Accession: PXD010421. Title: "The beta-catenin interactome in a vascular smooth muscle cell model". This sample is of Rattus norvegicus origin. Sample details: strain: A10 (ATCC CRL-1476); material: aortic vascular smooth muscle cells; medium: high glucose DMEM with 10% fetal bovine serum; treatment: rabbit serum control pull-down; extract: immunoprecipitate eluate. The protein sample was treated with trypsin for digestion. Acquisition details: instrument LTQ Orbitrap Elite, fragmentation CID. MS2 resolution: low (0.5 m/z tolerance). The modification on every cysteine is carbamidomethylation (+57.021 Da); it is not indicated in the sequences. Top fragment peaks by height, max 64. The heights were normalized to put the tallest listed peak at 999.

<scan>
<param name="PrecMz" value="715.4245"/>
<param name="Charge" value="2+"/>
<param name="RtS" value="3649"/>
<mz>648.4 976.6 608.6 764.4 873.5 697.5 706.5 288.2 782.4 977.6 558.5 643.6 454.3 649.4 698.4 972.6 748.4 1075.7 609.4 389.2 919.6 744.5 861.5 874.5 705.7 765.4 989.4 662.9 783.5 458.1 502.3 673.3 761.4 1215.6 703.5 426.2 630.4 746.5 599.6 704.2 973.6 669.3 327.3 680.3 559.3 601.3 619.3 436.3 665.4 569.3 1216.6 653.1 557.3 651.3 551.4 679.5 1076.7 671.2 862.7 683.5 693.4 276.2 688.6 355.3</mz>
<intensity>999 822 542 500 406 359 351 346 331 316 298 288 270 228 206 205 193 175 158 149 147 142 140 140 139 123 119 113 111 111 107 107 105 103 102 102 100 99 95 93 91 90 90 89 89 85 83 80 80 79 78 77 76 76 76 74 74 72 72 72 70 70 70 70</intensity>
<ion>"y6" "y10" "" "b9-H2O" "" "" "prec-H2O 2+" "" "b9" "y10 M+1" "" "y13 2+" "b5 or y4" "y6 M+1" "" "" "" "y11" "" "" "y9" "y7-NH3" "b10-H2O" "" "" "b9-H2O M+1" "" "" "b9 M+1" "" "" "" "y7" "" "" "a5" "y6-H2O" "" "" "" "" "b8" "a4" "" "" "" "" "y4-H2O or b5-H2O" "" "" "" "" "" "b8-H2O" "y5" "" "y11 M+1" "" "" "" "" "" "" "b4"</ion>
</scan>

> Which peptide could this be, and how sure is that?
SGPIVGGTLPPPPIK (99%)

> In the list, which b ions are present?
b4, b8 and b9.

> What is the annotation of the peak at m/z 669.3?
The signal at m/z 669.3 corresponds to b8, namely the first 8 residues (SGPIVGGT), charge 1+.